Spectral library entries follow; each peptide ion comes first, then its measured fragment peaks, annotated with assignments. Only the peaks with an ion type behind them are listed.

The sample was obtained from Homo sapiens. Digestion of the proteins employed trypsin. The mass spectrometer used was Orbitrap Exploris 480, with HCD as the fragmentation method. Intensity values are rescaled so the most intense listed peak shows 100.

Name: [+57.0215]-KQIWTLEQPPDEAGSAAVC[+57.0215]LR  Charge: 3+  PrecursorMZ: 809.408
175.1177 (24) [y1]; 186.1241 (27) [b1];
258.1082 (33) [int(EQ)]; 310.1374 (43) [int(PPD)];
427.2581 (31) [b3]; 439.1800 (57) [int(PPDE)];
510.2198 (35) [int(PPDEA)]; 618.3289 (32) [y5];
689.3702 (36) [y6]; 714.3847 (38) [b5];
776.4062 (32) [y7]; 827.4810 (30) [b6];
833.4291 (100) [y8]; 904.4674 (71) [y9];
956.5117 (56) [b7]; 1084.5797 (70) [b8];
1148.5315 (33) [y11]; 1245.5813 (73) [y12];
1342.6287 (64) [y13]
Certainty: 85%

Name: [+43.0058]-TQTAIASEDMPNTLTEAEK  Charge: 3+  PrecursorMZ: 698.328
129.1018 (23) [y1-H2O]; 130.0860 (10) [y1-NH3];
145.0607 (8) [b1]; 147.1119 (22) [y1];
157.1333 (12) [int(AI-CO)]; 159.0764 (10) [int(AS)];
173.0912 (7) [int(TA)]; 184.1072 (9) [int(PN-CO)];
185.1279 (20) [int(AI)]; 212.1021 (50) [int(PN)];
217.0805 (10) [int(SE)]; 230.1129 (17) [int(QT)];
245.0759 (11) [int(ED)]; 255.1083 (26) [b2-H2O];
258.1430 (8) [y2-H2O]; 273.1178 (9) [b2];
276.1539 (7) [y2]; 286.1736 (8) [int(TAI)];
295.1385 (8) [int(PNT-H2O)]; 313.1498 (28) [int(PNT)];
332.1078 (33) [int(SED)]; 347.1917 (12) [y3];
356.1550 (51) [b3-H2O]; 374.1649 (18) [b3];
403.1447 (14) [int(ASED)]; 426.2337 (7) [int(PNTL)];
427.1912 (91) [b4-H2O]; 445.2019 (36) [b4];
476.2314 (13) [y4]; 558.2866 (23) [b5];
577.2812 (38) [y5]; 611.3098 (6) [b6-H2O];
629.3202 (8) [b6]; 656.3248 (7) [int(PNTLTE)];
690.3621 (17) [y6]; 791.4096 (21) [y7];
887.4476 (8) [y8-H2O]; 888.4312 (8) [y8-NH3];
905.4610 (28) [y8]; 984.4999 (15) [y9-H2O];
1002.5084 (100) [y9]; 1133.5579 (10) [y10];
1248.5856 (13) [y11]; 1464.6492 (7) [y13]
Certainty: 90%

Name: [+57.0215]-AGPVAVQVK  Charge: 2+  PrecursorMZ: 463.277
129.0658 (47) [b1]; 129.1017 (38) [y1-H2O];
130.0859 (13) [y1-NH3]; 147.1123 (21) [y1];
158.0920 (74) [a2]; 186.0865 (91) [b2];
246.1803 (13) [y2]; 268.1649 (23) [int(PVA)];
299.1699 (22) [int(AVQ)]; 357.2121 (14) [y3-NH3];
367.2321 (17) [int(PVAV)]; 374.2375 (18) [y3];
398.2371 (14) [int(VAVQ)]; 473.3017 (26) [y4];
495.2884 (23) [int(PVAVQ)]; 544.3424 (100) [y5];
643.4137 (39) [y6]; 740.4630 (71) [y7];
797.4825 (27) [y8]
Certainty: 85%